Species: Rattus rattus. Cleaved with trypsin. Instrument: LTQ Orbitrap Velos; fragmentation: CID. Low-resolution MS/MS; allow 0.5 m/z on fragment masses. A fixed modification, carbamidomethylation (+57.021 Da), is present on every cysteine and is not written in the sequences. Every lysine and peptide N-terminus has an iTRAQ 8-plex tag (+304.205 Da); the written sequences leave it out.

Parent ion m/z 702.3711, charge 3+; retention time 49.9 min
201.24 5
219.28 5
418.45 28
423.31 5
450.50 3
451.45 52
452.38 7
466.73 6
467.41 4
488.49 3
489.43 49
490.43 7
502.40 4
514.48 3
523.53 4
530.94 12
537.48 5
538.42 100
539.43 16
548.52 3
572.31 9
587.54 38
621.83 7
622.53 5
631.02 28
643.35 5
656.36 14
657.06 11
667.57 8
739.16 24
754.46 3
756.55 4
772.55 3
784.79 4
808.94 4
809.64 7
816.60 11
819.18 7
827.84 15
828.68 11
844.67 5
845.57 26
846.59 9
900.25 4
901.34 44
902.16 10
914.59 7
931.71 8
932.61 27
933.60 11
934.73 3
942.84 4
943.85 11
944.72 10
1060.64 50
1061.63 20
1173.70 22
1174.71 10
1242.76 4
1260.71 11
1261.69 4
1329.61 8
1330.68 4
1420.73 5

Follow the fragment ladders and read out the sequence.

The precursor at m/z 702.3711, charge 3+, has a neutral mass of 2104.091 Da.

The y series is read from the C-terminus and starts from water plus a proton (19.018):
y1 451.45: +432.43 = K(+304.21)
y2 538.42: +86.97 = S
y4 845.57: +307.15 = possibly C(+57.02) + F, or C(+57.02) + M(+15.99) (order not shown)
y5 932.61: +87.04 = S
From the final y ion to the whole peptide (MH+): 1172.49 = a stretch of undetermined residues

b ions read from the N-terminal end; the starting point is a proton (1.007):
b1 418.45: +417.44 = L/I with the terminal +304.21
b2 489.43: +70.98 = A
b(n) 816.60: +327.17 = a stretch of undetermined residues
b(n) 931.71: +115.11 = D
b(n) 1060.64: +128.93 = E
b(n) 1173.70: +113.06 = L/I
b(n) 1260.71: +87.01 = S
b(n) 1420.73: +160.02 = C(+57.02)
Last b -> MH+ - H2O (whole peptide): 666.36 = a stretch of undetermined residues

Joining the ladders at b 1420.73 and y 538.42: 146.96 = F

Combined: LA<gap 327.17>DELSCFSK. These steps give only the mass of each gap. I and L are not distinguished.

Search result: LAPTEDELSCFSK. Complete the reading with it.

PTE accounts for the 327.17 gap (calc. 327.143).
Total: 2104.097 Da calculated, 2104.091 Da from the precursor.

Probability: 99%
Fragment assignments:
| m/z | ion |
|---|---|
| 418.45 | b1 |
| 423.31 | y4(2+) |
| 451.45 | y1 |
| 452.38 | y1 M+1 |
| 489.43 | b2 |
| 490.43 | b2 M+1 |
| 514.48 | y6-H2O(2+) |
| 523.53 | y6(2+) |
| 530.94 | b7(2+) |
| 538.42 | y2 |
| 539.43 | y2 M+1 |
| 587.54 | b8(2+) |
| 631.02 | b9(2+) |
| 667.57 | y3-H2O |
| 808.94 | y11(2+) |
| 816.60 | b5 |
| 819.18 | b12-H2O(2+) |
| 827.84 | b12(2+) |
| 844.67 | y12(2+) |
| 845.57 | y4 |
| 846.59 | y4 M+1 |
| 914.59 | y5-H2O |
| 931.71 | b6 |
| 932.61 | y5 |
| 933.60 | y5 M+1 |
| 1060.64 | b7 |
| 1061.63 | b7 M+1 |
| 1173.70 | b8 |
| 1242.76 | b9-H2O |
| 1260.71 | b9 |
| 1261.69 | b9 M+1 |
| 1420.73 | b10 |